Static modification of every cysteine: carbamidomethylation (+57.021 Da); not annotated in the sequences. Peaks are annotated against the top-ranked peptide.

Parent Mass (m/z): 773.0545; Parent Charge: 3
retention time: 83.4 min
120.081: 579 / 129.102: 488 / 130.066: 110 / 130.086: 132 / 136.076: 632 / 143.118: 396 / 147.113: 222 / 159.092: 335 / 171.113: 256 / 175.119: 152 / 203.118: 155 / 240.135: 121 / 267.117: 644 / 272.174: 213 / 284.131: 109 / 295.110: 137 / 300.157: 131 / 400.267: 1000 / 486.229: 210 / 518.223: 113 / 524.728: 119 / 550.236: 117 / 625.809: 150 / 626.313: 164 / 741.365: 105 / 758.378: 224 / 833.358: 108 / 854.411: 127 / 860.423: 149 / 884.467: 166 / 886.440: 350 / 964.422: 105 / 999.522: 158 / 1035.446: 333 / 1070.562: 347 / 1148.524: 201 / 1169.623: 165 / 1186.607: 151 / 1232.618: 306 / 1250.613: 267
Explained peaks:
129.102 y1-H2O
130.086 y1-NH3
136.076 Imm-Y
143.118 internal VA-CO
147.113 y1
159.092 Imm-W
171.113 internal VA
240.135 b2
400.267 y3
518.223 b8(2+)
550.236 b4
758.378 y6
833.358 b6
884.467 y15(2+)
886.440 y7
999.522 y8
1035.446 b8
1070.562 y9
1148.524 b9
1169.623 y10
Interpretation: [-17.0265]-QKM[+15.9949]YPWMALVAIQNEDPRK
Probability: 0.99
Mods: cyclisation to pyroglutamate on the N-terminus and oxidation on M3; Calculated mass: 2316.1395 Da; Precursor error: +0.9 ppm; Matched intensity: 59%; Backbone bonds with an ion: 11 of 18; Protein match: C3/C5 convertase (LOC127363596, A0A8C4EH92); Organism: Dicentrarchus labrax; Neutral mass: 2316.142 Da; Order not fixed by the main ion series: Q1-K2, M3-Y4, P5-W6, M7-A8, N14-D16, P17-R18

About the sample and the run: The sample originates from Dicentrarchus labrax. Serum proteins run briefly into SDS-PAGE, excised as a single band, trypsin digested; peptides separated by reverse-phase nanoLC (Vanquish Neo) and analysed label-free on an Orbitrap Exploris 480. Conditions of this sample: material: blood serum. Proteolysis was carried out with trypsin. Instrument: Orbitrap Exploris 480.